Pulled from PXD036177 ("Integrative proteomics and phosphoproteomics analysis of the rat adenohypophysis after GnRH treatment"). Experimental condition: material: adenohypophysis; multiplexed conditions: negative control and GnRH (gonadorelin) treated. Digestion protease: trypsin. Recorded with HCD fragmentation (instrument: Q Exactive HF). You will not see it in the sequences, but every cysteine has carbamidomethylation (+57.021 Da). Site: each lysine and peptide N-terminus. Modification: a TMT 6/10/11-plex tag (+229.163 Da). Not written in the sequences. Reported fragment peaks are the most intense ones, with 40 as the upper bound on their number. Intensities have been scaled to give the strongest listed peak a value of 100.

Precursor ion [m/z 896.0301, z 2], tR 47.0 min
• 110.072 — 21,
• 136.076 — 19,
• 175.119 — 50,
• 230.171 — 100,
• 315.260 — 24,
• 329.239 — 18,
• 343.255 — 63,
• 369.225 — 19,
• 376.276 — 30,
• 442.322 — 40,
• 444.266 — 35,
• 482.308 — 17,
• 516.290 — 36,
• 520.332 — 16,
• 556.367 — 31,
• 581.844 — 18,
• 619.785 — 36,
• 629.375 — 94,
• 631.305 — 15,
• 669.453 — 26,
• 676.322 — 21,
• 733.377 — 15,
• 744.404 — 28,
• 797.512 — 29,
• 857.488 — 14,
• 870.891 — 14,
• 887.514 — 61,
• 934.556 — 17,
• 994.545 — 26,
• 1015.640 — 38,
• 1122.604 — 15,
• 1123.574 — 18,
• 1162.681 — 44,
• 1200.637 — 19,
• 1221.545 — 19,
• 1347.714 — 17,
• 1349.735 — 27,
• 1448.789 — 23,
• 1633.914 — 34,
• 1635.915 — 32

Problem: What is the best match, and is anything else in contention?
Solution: LVNLQHLDLLNNR
Conf.: firm

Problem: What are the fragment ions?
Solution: 230.171 [whole tag] | 629.375 [y5+] | 343.255 [b1+] | 887.514 [prec-NH3++] | 175.119 [y1+] | 1162.681 [b8+] | 442.322 [b2+] | 516.290 [y4+] | 556.367 [b3+] | 797.512 [b5+] | 744.404 [y6+] | 1349.735 [y11+] | 994.545 [y8+] | 669.453 [b4+] | 315.260 [a1+] | 1448.789 [y12+] | 110.072 [imm H] | 581.844 [b8++] | 1122.604 [y9+] | 857.488 [y7+]